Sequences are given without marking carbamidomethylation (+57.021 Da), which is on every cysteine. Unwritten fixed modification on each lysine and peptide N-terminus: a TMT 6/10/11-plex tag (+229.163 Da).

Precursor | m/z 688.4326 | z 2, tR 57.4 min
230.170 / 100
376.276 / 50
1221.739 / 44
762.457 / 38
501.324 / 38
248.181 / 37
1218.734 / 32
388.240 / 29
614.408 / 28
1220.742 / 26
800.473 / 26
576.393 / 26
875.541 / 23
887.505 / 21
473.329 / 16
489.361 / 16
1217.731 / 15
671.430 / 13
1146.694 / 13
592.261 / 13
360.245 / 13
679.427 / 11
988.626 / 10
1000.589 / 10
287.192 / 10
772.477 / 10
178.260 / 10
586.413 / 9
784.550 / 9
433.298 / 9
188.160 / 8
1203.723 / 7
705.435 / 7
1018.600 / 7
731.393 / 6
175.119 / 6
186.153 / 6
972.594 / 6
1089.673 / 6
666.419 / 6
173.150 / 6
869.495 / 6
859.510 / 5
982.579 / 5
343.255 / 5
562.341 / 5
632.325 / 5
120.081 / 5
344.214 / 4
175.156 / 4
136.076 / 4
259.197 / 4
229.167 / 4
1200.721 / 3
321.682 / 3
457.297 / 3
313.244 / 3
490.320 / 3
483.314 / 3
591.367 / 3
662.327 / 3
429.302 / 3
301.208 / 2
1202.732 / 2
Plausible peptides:
1. GTLLGESLK | 0.99
Chemical formula: C56[13C]8H112N12[15N]2O18; Calculated monoisotopic mass: 1374.8488 Da; Mass error: +1.3 ppm; Order not shown by the fragments: none
Fragment annotation:
m/z 230.17: cleaved tag
m/z 376.28: y(1)
m/z 762.46: y(5)
m/z 501.32: b(3)
m/z 388.24: b(2)
m/z 614.41: b(4)
m/z 800.47: b(6)
m/z 576.39: y(3)
m/z 875.54: y(6)
m/z 887.51: b(7)
m/z 473.33: a(3)
m/z 489.36: y(2)
m/z 671.43: b(5)
m/z 360.25: a(2)
m/z 679.43: prec-H2O++
m/z 988.63: y(7)
m/z 1000.59: b(8)
m/z 287.19: b(1)
m/z 772.48: a(6)
m/z 586.41: a(4)
m/z 705.44: y(4)
m/z 972.59: a(8)
m/z 1089.67: y(8)
m/z 869.50: b(7)-H2O
m/z 859.51: a(7)
m/z 982.58: b(8)-H2O
m/z 344.21: y(4)-H2O++
m/z 259.20: a(1)
m/z 483.31: b(3)-H2O

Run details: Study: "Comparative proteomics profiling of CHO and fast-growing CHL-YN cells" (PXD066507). This sample is of Cricetulus griseus origin. Experimental condition: tmt channels: CHO-K1-IgG cells, CHL-YN-IgG cells, lung tissue (triplicates); fraction: 12. Enzyme used for proteolysis: trypsin. Acquisition: HCD on Orbitrap Fusion Lumos.